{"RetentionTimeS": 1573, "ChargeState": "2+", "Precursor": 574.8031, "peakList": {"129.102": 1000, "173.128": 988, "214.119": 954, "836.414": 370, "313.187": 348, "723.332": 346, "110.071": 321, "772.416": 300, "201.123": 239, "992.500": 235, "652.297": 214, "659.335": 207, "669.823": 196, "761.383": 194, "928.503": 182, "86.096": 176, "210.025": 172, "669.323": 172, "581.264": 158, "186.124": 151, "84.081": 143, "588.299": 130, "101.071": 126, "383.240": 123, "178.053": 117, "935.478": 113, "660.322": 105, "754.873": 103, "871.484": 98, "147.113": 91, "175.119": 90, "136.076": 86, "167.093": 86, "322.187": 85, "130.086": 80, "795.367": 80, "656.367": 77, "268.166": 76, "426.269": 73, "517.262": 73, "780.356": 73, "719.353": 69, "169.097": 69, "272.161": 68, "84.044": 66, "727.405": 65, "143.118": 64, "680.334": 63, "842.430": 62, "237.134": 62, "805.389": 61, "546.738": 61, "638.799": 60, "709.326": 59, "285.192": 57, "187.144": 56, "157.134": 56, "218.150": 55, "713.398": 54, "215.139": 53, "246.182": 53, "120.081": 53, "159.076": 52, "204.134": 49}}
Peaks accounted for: 129.10 is a1, 214.12 is b2, 836.41 is y8, 313.19 is b3, 723.33 is y7, 772.42 is y8-64, 201.12 is y2-17, 992.50 is y10, 652.30 is y6, 659.34 is y7-64, 928.50 is y10-64, 86.10 is Imm-L/I, 581.26 is y5, 186.12 is a2, 84.08 is Imm-K-17, 588.30 is y6-64, 935.48 is y9, 871.48 is y9-64, 147.11 is y1, 130.09 is y1-17, 426.27 is b4, 517.26 is y5-64, 84.04 is Imm-E-18, 285.19 is a3, 218.15 is y2, 159.08 is int(AS)
Likeliest peptide: (cam)-VGVLAASM(ox)EAK
Probability correct: 0.85
Alternatives: none
Formula: C48H85N13O17S
Theoretical neutral mass: 1147.5907 Da
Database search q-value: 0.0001
Organism: Mus musculus
Measured neutral mass: 1147.592 Da

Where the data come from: The sample was taken from Mus musculus. Sample details: material: keratinocytes; genotype: Cre-inducible TurboID-MAP3K1 transgenic. enzyme=trypsin. The measurements used Orbitrap Eclipse as the mass spectrometer and HCD for fragmentation.